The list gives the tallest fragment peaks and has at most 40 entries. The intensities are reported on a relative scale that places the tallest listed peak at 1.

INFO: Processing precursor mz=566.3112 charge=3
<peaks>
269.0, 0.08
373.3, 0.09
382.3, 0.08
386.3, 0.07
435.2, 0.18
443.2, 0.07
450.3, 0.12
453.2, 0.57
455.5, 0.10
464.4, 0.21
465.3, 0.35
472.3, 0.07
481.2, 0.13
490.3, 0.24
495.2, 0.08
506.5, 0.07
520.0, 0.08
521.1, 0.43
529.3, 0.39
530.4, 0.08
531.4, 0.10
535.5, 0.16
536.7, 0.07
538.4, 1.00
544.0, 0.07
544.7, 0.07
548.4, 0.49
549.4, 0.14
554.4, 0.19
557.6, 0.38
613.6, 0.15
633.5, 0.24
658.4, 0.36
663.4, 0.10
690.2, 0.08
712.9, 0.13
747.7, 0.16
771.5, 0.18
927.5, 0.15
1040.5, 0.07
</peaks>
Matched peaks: 529.3 -> y9++ | 927.5 -> b9 | 464.4 -> b9++ | 1040.5 -> b10 +L | 521.1 -> b10++ | 382.3 -> b4-H2O | 495.2 -> b5-H2O | 455.5 -> b9-H2O++
Suggested sequence: SIQAIQQTGLHVEHK(+8)
Est. probability: 0.30
Next best: none of these (confidence 0.70)
Observed mass: 1695.912 Da

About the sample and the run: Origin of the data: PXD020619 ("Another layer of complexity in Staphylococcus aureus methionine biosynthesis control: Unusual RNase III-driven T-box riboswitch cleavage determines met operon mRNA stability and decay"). The analysed material came from Staphylococcus aureus subsp. aureus str. Newman. Digestion protease: trypsin. Precursor fragmentation: CID. Fragments were measured at unit resolution, so match them within 0.5 m/z.